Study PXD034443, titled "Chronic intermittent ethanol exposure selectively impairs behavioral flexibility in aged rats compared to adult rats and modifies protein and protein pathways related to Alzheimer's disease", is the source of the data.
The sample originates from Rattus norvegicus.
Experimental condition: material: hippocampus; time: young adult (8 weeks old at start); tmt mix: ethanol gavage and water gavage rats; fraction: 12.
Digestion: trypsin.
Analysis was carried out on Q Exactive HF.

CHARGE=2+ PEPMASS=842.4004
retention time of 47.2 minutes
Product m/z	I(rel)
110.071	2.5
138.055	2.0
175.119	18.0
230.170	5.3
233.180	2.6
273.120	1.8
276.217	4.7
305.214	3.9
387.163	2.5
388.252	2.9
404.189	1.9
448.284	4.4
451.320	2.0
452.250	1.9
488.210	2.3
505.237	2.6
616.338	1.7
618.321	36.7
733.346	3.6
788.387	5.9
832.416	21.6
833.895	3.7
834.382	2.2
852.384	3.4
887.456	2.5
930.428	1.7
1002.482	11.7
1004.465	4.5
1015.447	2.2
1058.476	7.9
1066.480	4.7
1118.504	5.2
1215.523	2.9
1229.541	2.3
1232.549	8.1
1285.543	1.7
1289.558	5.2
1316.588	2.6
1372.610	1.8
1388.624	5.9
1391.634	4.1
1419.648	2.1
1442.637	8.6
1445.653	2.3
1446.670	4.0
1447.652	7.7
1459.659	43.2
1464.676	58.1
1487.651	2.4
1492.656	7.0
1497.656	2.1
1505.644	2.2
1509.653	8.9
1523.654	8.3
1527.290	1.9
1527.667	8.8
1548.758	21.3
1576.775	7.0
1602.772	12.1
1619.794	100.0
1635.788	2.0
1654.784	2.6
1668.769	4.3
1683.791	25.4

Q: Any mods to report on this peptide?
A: Yes. The peptide carries the following: a TMTpro tag on the N-terminus and oxidation on M1.

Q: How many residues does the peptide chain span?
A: Peptide length = 12 residues.

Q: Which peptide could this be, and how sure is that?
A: (+304.21)-M(+15.99)NNGDVDLTNDR
Confidence in the match: very high, 99%

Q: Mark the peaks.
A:
175.119 y(1)
273.120 y(2)-NH3
305.214 tag ion
387.163 y(3)-NH3
404.189 y(3)
452.250 b(1)
488.210 y(4)-NH3
505.237 y(4)
616.338 b(3)-CH4SO
618.321 y(5)
733.346 y(6)
788.387 b(5)-CH4SO
832.416 y(7)
852.384 b(5)
887.456 b(6)-CH4SO
1002.482 b(7)-CH4SO
1004.465 y(9)
1066.480 b(7)
1118.504 y(10)
1215.523 y(11)-NH3
1232.549 y(11)
1492.656 b(11)-NH3
1683.791 p

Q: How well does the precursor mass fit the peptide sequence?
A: m/z (calc) = 842.4000; error = +0.5 ppm.

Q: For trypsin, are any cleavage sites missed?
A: None.

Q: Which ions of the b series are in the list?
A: b1, b5 and b7.

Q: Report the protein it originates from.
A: Contactin-1 (Cntn1, Q63198), residues 79 to 90.